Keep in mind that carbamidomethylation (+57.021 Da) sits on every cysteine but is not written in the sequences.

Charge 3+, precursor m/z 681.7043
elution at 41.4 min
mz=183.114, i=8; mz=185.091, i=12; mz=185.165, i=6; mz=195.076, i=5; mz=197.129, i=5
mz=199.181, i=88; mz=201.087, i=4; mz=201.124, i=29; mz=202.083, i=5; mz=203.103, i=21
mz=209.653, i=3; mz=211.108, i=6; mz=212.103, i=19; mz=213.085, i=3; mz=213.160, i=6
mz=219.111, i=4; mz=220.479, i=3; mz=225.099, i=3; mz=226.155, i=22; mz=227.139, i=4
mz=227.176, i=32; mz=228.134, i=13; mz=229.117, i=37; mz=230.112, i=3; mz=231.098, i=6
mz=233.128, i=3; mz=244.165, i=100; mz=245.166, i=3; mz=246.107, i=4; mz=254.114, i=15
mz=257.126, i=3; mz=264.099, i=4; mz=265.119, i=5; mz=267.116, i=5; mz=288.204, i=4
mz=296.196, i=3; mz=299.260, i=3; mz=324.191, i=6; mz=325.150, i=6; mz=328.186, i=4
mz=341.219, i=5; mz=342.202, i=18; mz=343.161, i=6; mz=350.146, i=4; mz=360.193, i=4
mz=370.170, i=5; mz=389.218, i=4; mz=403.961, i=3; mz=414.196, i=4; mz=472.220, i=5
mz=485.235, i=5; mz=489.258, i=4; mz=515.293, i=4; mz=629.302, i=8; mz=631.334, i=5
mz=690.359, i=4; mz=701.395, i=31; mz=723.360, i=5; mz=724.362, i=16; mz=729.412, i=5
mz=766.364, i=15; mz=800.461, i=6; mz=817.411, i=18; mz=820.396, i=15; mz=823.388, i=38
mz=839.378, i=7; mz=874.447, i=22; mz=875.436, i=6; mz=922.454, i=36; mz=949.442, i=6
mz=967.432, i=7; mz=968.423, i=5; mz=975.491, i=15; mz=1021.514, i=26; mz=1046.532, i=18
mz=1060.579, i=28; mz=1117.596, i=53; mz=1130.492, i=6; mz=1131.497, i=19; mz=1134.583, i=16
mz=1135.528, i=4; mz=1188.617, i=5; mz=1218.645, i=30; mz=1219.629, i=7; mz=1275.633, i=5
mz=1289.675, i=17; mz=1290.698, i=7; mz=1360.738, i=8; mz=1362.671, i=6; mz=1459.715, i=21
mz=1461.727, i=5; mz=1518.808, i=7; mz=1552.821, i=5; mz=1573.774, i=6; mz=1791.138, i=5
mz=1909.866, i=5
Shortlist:
1. LINPSSAAATGPYVSVRDPK (confidence 99%)
Modifications: none
Monoisotopic mass: 2042.0797 Da
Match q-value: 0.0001
Species: Leishmania mexicana
Residues the ladder does not order: P4-S5, S6-A7, P12-Y13, S15-V16, R17-D18, P19-K20
Fragment assignments: a2 = 199.18, int(SAA-H2O) = 212.10, y2-H2O = 226.16, y2-NH3 = 227.14, b2 = 227.18, int(SAA) = 230.11, y2 = 244.17, int(SSA) = 246.11, b3-NH3 = 324.19, b3 = 341.22, int(PSSA) = 343.16, int(PYV) = 360.19, int(PSSAA) = 414.20, int(PSSAAA) = 485.24, y4 = 515.29, y6 = 701.40, y7 = 800.46, y9 = 1060.58, y10 = 1117.60, y11 = 1218.65, y12 = 1289.68, y13 = 1360.74, y15 = 1518.81
Probable co-eluting peptide: TEYEDAYQWR (2+), giving b2 = 231.10, y3 = 489.26, y5 = 723.36, y7 = 967.43, y8 = 1130.49

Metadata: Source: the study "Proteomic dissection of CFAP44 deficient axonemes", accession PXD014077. The analysed material came from Leishmania mexicana MHOM/GT/2001/U1103. Recorded for this sample: strain: MHOM/GT/2001/U1103 Cas9 T7; material: flagellar skeletons (axonemes) of promastigotes; genotype: parental (Cas9 T7); extract: detergent- and salt-insoluble flagellar skeleton fraction. Protease used: trypsin. MS2 spectra: HCD, acquired on Q Exactive.